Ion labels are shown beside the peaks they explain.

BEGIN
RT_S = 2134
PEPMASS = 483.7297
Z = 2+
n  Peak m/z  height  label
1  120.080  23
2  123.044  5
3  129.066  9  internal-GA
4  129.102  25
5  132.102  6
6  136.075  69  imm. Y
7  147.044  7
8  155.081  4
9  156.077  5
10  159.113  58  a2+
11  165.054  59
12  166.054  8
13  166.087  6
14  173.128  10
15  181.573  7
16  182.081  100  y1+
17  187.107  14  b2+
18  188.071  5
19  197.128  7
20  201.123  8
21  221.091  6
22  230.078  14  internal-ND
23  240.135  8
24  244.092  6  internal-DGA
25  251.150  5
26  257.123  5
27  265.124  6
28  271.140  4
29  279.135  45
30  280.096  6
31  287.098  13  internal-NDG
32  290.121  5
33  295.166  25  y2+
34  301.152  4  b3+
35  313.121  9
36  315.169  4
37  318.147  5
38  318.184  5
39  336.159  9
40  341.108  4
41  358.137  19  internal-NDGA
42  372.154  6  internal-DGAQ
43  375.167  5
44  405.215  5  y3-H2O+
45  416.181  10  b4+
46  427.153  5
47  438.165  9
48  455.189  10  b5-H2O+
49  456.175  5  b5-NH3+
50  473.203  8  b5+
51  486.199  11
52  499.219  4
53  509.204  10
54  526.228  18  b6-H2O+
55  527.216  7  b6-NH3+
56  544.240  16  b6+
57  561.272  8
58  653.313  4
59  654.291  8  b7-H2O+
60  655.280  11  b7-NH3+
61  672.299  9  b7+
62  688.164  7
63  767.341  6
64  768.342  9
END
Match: SVNDGAQLY [near certain, 99%]
Mods: none
Chemical formula: C41H63N11O16
Calculated mass: 965.4454 Da
Precursor error: -0.6 ppm
Intensity explained: 53%
Protein match: Proteasome subunit alpha type-3 (PSMA3, P25788)
Organism: Homo sapiens
Order not shown by the fragments: S1-V2

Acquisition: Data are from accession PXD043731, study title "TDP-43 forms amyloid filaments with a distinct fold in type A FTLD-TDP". This sample is of Homo sapiens origin. Proteolytic enzyme: chymotrypsin. The instrument was Orbitrap Eclipse, and the fragmentation method was HCD.